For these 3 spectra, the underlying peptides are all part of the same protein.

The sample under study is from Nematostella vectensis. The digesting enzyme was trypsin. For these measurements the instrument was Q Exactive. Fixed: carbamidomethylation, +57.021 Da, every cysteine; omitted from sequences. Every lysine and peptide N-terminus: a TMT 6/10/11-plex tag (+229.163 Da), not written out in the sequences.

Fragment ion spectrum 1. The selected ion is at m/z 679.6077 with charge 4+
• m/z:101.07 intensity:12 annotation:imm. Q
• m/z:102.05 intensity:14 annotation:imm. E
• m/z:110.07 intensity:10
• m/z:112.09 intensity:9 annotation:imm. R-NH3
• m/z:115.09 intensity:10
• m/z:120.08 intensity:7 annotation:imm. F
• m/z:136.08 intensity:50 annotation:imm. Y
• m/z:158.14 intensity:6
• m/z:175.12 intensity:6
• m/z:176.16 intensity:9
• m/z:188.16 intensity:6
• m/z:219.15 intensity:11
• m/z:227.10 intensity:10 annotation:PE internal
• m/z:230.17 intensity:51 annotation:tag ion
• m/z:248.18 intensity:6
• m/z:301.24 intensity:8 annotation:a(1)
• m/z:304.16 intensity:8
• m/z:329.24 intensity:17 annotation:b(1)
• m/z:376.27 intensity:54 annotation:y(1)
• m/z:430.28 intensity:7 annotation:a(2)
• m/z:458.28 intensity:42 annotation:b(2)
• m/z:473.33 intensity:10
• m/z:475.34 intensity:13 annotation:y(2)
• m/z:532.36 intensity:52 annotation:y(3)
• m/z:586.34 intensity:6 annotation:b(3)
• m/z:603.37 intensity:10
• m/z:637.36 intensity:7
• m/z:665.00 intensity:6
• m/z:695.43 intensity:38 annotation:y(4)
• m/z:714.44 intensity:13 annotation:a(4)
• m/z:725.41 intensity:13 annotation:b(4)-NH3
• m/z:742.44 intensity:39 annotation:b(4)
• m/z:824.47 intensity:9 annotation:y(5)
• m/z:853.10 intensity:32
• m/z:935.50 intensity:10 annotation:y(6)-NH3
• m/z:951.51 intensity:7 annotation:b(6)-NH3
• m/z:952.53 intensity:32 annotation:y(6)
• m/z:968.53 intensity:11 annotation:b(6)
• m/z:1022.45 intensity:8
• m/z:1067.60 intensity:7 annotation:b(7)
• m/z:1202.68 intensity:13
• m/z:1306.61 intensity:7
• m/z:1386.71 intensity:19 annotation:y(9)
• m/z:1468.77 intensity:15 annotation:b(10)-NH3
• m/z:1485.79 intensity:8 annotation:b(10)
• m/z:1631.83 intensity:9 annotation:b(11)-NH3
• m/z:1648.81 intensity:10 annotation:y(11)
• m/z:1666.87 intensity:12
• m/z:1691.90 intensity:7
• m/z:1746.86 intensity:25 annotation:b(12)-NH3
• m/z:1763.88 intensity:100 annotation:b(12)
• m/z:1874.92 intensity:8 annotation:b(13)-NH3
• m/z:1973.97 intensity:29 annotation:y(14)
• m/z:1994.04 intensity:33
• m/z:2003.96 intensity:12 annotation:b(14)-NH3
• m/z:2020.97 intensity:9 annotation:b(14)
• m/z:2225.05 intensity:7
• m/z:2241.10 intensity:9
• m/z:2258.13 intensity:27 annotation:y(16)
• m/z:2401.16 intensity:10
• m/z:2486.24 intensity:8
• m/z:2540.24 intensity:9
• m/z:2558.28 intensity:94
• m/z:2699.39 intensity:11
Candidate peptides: {"VEQRPEVFDRYDQEYGVK": "very high"}

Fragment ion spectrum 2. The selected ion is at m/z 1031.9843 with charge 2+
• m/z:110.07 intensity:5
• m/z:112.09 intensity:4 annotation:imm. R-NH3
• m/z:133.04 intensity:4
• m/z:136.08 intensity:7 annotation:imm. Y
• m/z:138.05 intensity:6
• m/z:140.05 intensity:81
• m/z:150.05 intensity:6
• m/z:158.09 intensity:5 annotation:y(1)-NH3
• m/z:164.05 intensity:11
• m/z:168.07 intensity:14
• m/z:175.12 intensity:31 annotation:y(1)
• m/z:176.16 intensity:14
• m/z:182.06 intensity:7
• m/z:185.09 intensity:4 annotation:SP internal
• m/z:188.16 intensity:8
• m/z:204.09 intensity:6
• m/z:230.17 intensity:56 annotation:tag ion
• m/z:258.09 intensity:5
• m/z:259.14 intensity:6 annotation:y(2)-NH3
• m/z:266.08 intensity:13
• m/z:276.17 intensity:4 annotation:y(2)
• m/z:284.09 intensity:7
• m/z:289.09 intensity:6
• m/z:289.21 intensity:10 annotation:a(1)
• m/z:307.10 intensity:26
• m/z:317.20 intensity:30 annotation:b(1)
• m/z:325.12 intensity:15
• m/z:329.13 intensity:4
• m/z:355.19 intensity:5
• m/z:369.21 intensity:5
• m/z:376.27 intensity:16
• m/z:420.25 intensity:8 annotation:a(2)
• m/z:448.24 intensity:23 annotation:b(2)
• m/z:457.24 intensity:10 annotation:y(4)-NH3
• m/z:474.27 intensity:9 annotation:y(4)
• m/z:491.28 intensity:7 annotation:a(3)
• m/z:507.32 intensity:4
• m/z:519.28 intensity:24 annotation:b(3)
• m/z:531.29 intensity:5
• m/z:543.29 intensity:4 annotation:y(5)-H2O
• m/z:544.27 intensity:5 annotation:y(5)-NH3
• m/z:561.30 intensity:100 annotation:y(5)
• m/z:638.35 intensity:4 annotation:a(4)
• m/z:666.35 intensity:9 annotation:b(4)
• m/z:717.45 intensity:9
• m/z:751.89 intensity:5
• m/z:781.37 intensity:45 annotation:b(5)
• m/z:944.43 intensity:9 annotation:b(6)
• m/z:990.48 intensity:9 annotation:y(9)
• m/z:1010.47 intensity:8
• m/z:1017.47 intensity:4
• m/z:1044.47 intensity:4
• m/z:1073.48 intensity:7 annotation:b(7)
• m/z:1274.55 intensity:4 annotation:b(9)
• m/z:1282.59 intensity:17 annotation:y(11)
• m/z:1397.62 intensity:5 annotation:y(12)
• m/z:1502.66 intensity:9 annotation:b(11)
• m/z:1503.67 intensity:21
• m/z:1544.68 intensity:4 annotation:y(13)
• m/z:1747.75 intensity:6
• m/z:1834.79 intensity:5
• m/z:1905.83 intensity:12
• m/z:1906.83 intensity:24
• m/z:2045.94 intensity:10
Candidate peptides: {"SMAFDYESNLDSPTTR": "very high"}

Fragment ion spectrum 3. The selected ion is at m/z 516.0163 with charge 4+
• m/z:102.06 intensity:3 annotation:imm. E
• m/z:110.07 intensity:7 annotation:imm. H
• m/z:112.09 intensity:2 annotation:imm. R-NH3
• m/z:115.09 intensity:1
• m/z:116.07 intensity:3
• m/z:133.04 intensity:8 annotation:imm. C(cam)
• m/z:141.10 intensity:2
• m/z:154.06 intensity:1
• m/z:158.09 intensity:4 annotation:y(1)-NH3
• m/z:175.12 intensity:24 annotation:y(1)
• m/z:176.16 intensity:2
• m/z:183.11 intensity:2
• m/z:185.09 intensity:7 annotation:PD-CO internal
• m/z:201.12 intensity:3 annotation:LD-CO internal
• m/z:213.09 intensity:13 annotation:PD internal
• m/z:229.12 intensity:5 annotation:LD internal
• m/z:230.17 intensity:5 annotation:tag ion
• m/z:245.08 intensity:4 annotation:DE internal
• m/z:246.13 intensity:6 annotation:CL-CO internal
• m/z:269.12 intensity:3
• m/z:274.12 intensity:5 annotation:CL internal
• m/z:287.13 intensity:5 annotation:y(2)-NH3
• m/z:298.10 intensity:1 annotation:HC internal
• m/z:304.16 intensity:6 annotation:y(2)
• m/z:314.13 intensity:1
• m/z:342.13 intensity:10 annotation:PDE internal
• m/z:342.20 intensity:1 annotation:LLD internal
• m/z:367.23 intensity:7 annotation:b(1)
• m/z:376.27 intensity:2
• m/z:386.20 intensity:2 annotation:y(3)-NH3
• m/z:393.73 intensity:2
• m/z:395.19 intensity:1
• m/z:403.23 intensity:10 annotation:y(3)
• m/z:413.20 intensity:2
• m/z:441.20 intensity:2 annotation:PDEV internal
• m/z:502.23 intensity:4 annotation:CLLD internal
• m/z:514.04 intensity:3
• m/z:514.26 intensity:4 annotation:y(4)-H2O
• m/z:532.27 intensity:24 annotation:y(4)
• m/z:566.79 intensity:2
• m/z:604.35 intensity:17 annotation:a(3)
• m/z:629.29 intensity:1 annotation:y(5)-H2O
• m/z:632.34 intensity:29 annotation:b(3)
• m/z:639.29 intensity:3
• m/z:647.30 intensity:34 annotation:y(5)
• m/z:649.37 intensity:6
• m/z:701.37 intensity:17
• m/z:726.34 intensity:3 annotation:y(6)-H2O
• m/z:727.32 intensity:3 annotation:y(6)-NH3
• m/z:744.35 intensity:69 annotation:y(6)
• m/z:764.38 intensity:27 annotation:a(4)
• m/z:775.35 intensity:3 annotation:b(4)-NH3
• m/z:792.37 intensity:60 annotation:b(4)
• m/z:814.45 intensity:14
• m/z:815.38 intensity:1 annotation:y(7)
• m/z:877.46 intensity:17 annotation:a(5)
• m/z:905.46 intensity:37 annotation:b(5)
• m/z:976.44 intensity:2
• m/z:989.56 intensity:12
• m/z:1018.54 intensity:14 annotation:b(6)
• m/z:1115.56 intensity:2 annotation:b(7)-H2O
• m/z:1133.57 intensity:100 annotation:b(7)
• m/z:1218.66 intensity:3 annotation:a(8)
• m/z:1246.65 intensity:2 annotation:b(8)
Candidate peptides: {"HQHCLLDIAPDEVER": "very high"}

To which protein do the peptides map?
Tight junction protein ZO-1 (NEMVEDRAFT_v1g242549, A7S398).

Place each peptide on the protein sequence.
HQHCLLDIAPDEVER (317-331), SMAFDYESNLDSPTTR (438-453), VEQRPEVFDRYDQEYGVK (590-607).

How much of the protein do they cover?
Coverage by residue: 49 of 1114 (4%).